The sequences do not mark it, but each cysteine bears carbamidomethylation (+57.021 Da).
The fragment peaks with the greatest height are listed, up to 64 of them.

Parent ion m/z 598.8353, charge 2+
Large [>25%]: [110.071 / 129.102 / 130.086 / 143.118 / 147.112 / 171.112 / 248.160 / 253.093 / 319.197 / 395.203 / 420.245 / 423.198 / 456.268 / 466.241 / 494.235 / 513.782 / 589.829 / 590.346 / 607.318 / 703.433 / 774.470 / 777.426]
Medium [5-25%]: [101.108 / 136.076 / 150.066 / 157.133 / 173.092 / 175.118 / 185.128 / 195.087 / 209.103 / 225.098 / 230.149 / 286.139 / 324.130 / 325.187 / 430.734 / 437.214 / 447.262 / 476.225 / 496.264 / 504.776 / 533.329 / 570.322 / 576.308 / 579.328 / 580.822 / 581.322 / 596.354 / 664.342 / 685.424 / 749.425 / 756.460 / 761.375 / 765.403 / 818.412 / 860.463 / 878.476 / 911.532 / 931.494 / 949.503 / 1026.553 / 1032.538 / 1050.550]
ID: GLDHAIGLTATK
Estimated probability: 99%
Monoisotopic mass: 1195.6561 Da | Mass error: -0.0 ppm | Backbone bonds with an ion: 11 of 11 | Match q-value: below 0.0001 | Source protein: GST C-terminal domain-containing protein (AXG93_369s1470, A0A176VTV8) | Measured neutral mass: 1195.656 Da | Residues the ladder does not order: none
Assigned peaks:
101.11	immonium K
110.07	immonium H
129.10	y1-H2O+
130.09	y1-NH3+
143.12	a2+
147.11	y1+
157.13	internal-AI-CO
171.11	b2+
173.09	internal-TA
185.13	internal-AI
209.10	internal-HA
225.10	internal-DH-CO
230.15	y2-H2O+
248.16	y2+
253.09	internal-DH
286.14	b3+
319.20	y3+
324.13	internal-DHA
395.20	a4+
420.25	y4+
423.20	b4+
430.73	b9-H2O++
437.21	internal-LDHA
447.26	y9-H2O++
456.27	y9++
466.24	a5+
476.23	b5-H2O+
494.24	b5+
504.78	y10-H2O++
513.78	y10++
533.33	y5+
570.32	y11++
589.83	prec-H2O++
590.35	y6+
607.32	b6+
664.34	b7+
685.42	y7-H2O+
703.43	y7+
749.43	a8+
756.46	y8-H2O+
774.47	y8+
777.43	b8+
860.46	b9-H2O+
878.48	b9+
911.53	y9+
931.49	b10-H2O+
949.50	b10+
1026.55	y10+
1032.54	b11-H2O+
1050.55	b11+

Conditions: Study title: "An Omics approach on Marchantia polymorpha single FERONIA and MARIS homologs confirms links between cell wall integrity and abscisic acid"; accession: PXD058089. Biological source: Marchantia polymorpha. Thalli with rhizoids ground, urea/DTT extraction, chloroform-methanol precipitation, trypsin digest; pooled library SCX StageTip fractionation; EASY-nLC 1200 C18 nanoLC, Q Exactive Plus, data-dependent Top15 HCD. Recorded for this sample: run type: fraction series; material: thallus with rhizoids; pooled conditions: Tak-1, Tak-2, Mpfer-1, Mpmri-1; extract: strong cation exchange fractionation; fraction: SCX fraction 8. Digestion: trypsin. The mass spectrometer used was Q Exactive Plus, with HCD as the fragmentation method.